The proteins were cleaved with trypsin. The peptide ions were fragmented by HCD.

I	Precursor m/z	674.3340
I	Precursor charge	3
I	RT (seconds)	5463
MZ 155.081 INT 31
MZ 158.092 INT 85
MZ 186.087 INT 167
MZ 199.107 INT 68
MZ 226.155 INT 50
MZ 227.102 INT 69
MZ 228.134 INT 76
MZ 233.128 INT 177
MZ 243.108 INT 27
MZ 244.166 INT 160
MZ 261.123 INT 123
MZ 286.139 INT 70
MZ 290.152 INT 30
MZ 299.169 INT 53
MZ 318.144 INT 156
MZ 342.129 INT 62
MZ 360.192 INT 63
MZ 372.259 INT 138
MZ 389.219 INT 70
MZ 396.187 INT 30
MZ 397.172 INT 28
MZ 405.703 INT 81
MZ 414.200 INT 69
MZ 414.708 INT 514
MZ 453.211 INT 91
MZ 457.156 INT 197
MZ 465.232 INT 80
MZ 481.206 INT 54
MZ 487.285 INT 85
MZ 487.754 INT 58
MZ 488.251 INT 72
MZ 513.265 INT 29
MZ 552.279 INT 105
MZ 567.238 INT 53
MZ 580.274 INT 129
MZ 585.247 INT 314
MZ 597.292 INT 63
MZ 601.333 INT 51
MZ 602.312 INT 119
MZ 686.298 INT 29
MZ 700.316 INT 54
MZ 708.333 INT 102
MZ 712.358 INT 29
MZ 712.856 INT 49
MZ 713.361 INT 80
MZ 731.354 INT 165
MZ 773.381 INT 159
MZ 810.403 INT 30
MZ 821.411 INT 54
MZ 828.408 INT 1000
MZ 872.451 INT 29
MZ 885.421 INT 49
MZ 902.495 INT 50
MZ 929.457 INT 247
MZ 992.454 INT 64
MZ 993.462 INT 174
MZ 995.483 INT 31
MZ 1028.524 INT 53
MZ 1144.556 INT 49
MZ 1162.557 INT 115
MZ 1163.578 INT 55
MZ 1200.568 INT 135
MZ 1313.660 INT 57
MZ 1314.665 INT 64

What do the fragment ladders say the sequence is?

Precursor neutral mass is 2019.980 Da (m/z 674.3340, charge state 3+).

Here is the y series, read from the C-terminus and starting from water plus a proton (19.018):
y2 244.166: +225.148 = perhaps K + P (order unknown)
y3 372.259: +128.093 = K
y4 487.285: +115.026 = D
y5 602.312: +115.027 = D
y6 731.354: +129.042 = E
y7 828.408: +97.054 = P
y8 929.457: +101.049 = T
y9 1028.524: +99.067 = V
y11 1200.568: +172.044 = perhaps D + G (order unknown)
y12 1313.660: +113.092 = L/I
Gap between the last y ion and the whole peptide (MH+): 707.33 = unidentified residues

The b ions, taken from the N-terminus, build up from a proton (1.007):
b 318.144: +317.137 = perhaps M + W (order unknown)
b 481.206: +163.062 = Y
b 580.274: +99.068 = V
b 708.333: +128.059 = Q
b 821.411: +113.078 = L/I
b 993.462: +172.051 = perhaps D + G (order unknown)

Combined: <317.137>YVQL<172.051>VTPEDDK<225.148>. These steps give only the mass of each gap. Mass does not tell L from I, so L stands for either.

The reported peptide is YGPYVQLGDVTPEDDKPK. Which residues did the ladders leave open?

317.137 Da is YGP, whose residues add up to 317.138.
172.051 Da is GD, whose residues add up to 172.048.
225.148 Da is PK, whose residues add up to 225.148.
Its calculated mass is 2019.979 Da, and the precursor gives 2019.980.

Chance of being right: 0.98
Ions assigned: int GP at 155.08, int TP at 199.11, y2-H2O at 226.16, int PE at 227.10, int VQ at 228.13, int PY-CO at 233.13, y2 at 244.17, int PY at 261.12, int LGD at 286.14, a3 at 290.15, int QLG at 299.17, b3 at 318.14, int PED at 342.13, int PYV at 360.19, y3 at 372.26, y7-H2O++ at 405.70, int QLGD at 414.20, y7++ at 414.71, a4 at 453.21, int PEDD at 457.16, y8++ at 465.23, b4 at 481.21, y4 at 487.29, int PYVQ at 488.25, a5 at 552.28, b5 at 580.27, int PEDDK at 585.25, int PYVQL at 601.33, y5 at 602.31, b6 at 708.33, y13-H2O++ at 712.36, y13-H2O++ isotope at 712.86, y13-H2O++ 2nd isotope at 713.36, y6 at 731.35, y7-H2O at 810.40, b7 at 821.41, y7 at 828.41, y8 at 929.46, b9 at 993.46, y9 at 1028.52, y11 at 1200.57, y12 at 1313.66, y12 isotope at 1314.67